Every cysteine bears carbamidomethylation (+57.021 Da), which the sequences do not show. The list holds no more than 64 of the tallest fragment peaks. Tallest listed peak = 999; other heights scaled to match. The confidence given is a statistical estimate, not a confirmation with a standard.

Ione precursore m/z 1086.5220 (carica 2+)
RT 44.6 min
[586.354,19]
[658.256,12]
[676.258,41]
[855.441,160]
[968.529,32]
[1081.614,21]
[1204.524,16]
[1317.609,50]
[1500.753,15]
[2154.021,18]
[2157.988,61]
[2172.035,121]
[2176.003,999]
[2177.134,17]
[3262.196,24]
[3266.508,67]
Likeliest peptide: NTSDANSCQIIIPQNQVNR
Conf.: 60%
Close rivals: none of these (confidence 40%)
Fragment matches:
855.441 y7
968.529 y8
1081.614 y9
1204.524 b11
1317.609 b12
2172.035 parent

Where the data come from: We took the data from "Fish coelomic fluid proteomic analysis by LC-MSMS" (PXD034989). Proteins were proteolysed with trypsin. The experiment used timsTOF Pro as its mass spectrometer.